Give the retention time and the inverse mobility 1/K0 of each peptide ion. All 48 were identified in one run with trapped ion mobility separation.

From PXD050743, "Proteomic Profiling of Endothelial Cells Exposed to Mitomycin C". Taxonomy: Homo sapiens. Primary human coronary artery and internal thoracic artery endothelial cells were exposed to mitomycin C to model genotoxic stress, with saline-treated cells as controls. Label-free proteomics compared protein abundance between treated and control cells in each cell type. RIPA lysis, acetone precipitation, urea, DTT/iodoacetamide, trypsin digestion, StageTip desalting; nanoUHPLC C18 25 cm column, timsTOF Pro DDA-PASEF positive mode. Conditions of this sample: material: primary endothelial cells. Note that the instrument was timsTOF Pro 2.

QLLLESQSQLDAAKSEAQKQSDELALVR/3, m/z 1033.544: 43.4 min, 1/K0 1.084
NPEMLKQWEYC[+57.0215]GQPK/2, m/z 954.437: 26.9 min, 1/K0 1.148
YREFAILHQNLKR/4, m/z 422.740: 20.3 min, 1/K0 0.731
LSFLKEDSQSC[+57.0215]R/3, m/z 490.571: 18.7 min, 1/K0 0.742
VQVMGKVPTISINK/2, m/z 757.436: 31.7 min, 1/K0 1.062
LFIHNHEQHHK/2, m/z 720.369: 6.1 min, 1/K0 0.986
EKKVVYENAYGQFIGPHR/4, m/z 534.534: 21.9 min, 1/K0 0.825
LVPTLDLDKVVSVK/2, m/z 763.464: 46.9 min, 1/K0 1.080
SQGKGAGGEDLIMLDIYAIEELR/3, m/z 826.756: 61.3 min, 1/K0 1.044
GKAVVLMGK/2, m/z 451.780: 12.5 min, 1/K0 0.792
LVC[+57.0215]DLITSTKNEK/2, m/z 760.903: 21.3 min, 1/K0 1.061
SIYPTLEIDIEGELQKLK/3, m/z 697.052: 59.8 min, 1/K0 0.965
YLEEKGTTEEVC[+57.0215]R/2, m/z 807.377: 10.8 min, 1/K0 1.036
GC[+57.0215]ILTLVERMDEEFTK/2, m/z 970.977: 59.1 min, 1/K0 1.177
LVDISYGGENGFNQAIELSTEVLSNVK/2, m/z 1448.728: 62.4 min, 1/K0 1.382
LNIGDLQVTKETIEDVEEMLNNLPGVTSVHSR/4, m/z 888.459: 63.4 min, 1/K0 1.000
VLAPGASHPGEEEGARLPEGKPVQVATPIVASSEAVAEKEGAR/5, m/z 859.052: 35.4 min, 1/K0 1.086
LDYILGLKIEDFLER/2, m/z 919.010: 60.7 min, 1/K0 1.183
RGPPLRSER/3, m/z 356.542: 6.1 min, 1/K0 0.714
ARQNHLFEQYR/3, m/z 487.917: 12.2 min, 1/K0 0.775
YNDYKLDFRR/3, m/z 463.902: 17.6 min, 1/K0 0.733
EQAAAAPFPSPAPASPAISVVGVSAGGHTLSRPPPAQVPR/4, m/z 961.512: 44.9 min, 1/K0 1.127
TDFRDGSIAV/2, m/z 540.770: 25.6 min, 1/K0 0.817
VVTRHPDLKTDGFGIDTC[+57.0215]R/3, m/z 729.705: 21.3 min, 1/K0 0.917
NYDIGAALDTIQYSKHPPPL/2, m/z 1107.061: 51.0 min, 1/K0 1.334
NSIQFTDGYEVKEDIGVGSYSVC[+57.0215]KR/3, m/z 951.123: 35.9 min, 1/K0 1.135
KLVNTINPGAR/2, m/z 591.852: 13.2 min, 1/K0 0.881
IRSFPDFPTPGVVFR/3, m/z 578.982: 51.6 min, 1/K0 0.762
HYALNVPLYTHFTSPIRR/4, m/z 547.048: 38.8 min, 1/K0 0.804
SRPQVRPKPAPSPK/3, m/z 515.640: 6.3 min, 1/K0 0.841
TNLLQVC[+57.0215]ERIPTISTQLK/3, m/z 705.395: 46.7 min, 1/K0 0.933
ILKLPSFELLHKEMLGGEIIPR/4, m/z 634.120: 55.6 min, 1/K0 0.879
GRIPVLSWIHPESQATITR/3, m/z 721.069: 45.3 min, 1/K0 0.890
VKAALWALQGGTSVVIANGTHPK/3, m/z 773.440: 39.9 min, 1/K0 1.064
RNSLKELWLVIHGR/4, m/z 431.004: 38.7 min, 1/K0 0.743
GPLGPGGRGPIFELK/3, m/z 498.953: 36.6 min, 1/K0 0.764
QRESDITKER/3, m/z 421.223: 6.0 min, 1/K0 0.743
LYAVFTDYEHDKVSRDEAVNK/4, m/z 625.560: 25.3 min, 1/K0 0.869
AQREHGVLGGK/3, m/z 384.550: 6.1 min, 1/K0 0.743
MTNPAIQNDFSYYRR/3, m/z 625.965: 27.4 min, 1/K0 0.834
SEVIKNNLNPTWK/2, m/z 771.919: 22.1 min, 1/K0 1.011
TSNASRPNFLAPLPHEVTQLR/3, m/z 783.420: 38.8 min, 1/K0 0.993
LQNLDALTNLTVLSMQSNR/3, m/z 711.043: 56.5 min, 1/K0 0.953
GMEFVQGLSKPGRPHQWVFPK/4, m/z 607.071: 37.9 min, 1/K0 0.912
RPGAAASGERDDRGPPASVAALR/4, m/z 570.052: 13.6 min, 1/K0 0.859
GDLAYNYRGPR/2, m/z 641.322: 14.6 min, 1/K0 0.954
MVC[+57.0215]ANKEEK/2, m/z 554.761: 5.7 min, 1/K0 0.889
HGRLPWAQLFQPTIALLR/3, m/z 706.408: 59.9 min, 1/K0 0.852